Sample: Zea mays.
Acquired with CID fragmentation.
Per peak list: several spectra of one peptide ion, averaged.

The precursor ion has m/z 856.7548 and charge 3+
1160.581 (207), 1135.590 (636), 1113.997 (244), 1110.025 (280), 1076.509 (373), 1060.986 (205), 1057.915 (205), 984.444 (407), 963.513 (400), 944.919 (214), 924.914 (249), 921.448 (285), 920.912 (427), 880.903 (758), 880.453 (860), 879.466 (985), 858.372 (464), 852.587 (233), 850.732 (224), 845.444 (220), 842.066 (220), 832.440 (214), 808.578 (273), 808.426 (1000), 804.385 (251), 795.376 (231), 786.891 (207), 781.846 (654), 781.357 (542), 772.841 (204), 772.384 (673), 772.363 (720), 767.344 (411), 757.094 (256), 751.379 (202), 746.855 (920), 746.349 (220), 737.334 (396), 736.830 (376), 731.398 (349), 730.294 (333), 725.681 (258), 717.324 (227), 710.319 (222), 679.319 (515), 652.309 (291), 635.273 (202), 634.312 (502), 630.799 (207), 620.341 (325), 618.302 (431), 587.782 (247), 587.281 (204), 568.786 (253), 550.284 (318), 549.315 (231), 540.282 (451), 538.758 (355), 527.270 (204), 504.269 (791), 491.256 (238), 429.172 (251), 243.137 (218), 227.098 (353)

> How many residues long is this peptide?
24 residues in total.

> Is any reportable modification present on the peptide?
No, nothing to report.

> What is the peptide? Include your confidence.
  IKDFVQTEDPEMGAQASTATISTK, 99%

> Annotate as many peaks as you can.
y5 at 549.315, y6 at 620.341, y8 at 808.426, y9 at 879.466, y12 at 1135.590, y15 2+ at 746.855, y16 2+ at 804.385, b4 at 504.269, b6 at 731.398, b7 at 832.440, b9 at 1076.509, b9 2+ at 538.758, b10 2+ at 587.281, b12 2+ at 717.324, b14 2+ at 781.357, b16 2+ at 880.903, b20 2+ at 1060.986, y16-H2O 2+ at 795.376, b13-H2O 2+ at 736.830, b13-NH3 2+ at 737.334, b14-H2O 2+ at 772.363, b14-NH3 2+ at 772.841, precursor-H2O 3+ at 850.732, int(PE) at 227.098, b10 2+ isotope at 587.782, b14 2+ isotope at 781.846

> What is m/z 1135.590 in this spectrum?
The ion y12 accounts for m/z 1135.590: the last 12 residues (GAQASTATISTK), charge 1+.

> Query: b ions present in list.
b4, b6, b7, b9, b10, b12, b14, b16 and b20.

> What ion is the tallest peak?
The signal at m/z 808.426 corresponds to y8, namely the last 8 residues (STATISTK), charge 1+.